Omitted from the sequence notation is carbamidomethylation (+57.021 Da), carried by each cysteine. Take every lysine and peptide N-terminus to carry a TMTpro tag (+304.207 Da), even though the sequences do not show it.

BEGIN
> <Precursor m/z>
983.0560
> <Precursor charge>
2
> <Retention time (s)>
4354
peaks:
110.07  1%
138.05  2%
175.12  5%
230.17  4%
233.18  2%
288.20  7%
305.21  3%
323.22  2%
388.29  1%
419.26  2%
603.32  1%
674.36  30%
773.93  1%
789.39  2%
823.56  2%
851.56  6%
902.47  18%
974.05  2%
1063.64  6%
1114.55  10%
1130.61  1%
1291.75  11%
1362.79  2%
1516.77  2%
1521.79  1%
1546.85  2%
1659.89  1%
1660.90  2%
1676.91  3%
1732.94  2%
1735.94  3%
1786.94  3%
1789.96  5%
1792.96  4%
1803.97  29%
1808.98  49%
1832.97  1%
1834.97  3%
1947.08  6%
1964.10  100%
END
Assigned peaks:
175.12,y1 +R
288.20,y2 +L
603.32,y4 +WE
674.36,y5 +A
789.39,y6 +D
902.47,y7 +I
1114.55,y9 +PD
1546.85,y10 +K
773.93,y10^2
419.26,b1 +N
851.56,b2 +K
1063.64,b4 +PD
1291.75,b6 +ID
1362.79,b7 +A
1659.89,b9-H2O
1660.90,b9-NH3
823.56,a2
974.05,precursor-H2O^2
305.21,cleaved tag
Sequences that fit: {"NKPDIDAWELR": "99%"}
Modifications: only the fixed ones | Calculated monoisotopic mass: 1964.0977 Da | Bond coverage: 8 of 10 | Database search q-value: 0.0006 | Precursor neutral mass: 1964.097 Da | Specificity: one end was not made by the enzyme | Order not shown by the fragments: P3-D4, W8-E9

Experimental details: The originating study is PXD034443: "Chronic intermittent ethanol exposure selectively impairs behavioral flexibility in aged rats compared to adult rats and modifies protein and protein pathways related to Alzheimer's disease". The sample was obtained from Rattus norvegicus. Experimental condition: material: hippocampus; time: young adult (8 weeks old at start); tmt mix: ethanol gavage and water gavage rats; fraction: 3. The proteins were cleaved with trypsin. These spectra were measured on Q Exactive HF.